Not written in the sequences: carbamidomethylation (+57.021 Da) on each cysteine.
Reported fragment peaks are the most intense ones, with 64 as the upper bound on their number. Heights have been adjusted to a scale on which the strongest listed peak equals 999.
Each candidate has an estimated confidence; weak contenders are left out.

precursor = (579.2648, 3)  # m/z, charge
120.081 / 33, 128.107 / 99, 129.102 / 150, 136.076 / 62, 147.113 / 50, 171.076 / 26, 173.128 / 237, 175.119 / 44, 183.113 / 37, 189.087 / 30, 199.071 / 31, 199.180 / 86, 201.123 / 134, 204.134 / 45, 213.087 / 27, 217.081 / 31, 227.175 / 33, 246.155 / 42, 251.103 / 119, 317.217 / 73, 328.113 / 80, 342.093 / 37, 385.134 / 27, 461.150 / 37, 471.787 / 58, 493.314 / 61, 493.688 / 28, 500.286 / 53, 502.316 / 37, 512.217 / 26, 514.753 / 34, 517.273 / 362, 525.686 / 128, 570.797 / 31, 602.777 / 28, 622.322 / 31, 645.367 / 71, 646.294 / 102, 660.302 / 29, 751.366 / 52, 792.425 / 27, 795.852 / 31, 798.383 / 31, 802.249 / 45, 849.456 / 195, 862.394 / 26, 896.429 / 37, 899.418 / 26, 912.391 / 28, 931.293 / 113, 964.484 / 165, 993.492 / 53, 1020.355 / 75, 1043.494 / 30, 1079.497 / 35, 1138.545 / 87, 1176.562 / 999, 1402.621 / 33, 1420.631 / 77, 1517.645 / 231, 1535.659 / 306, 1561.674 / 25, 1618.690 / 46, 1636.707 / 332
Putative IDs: {"VTS(fo)EDPDDGFKPTSGR": "90%"}
Chemical formula: C72H110N20O30; Error: +1.7 ppm; Matched intensity: 65%; Neutral mass: 1734.773 Da
Explained peaks: F immonium (120.081); int TS-H2O (171.076); a2 (173.128); y1 (175.119); b2-H2O (183.113); int TS (189.087); int TS(fo)-H2O (199.071); b2 (201.123); int DP (213.087); int TS(fo) (217.081); int DPD (328.113); int PDDG (385.134); int TS(fo)ED (461.150); y5 (517.273); y6 (645.367); y12²⁺ (646.294); int PDDGFK (660.302); y8 (849.456); y9 (964.484); y11 (1176.562); y13-H2O (1402.621); y13 (1420.631); y14-H2O (1517.645); y14 (1535.659); b15 (1561.674); y15-H2O (1618.690); y15 (1636.707)

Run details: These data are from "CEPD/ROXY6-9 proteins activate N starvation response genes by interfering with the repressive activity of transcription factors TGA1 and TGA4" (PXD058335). The origin of the sample is Arabidopsis thaliana. Roots labeled with 150 µM biotin for 1 h; streptavidin bead enrichment of biotinylated proteins, SDS-PAGE in-gel trypsin digest, C18 StageTip cleanup; nanoLC-MS/MS on Q Exactive HF, DDA top10 HCD. Experimental condition: strain: Col-0; material: root; treatment: biotin 150 µM, 1 h; extract: streptavidin pull-down of biotinylated proteins. Digestion was done with trypsin. Which instrument? Q Exactive HF. Fragment peaks have been charge-reduced to 1+ wherever their charge could be determined.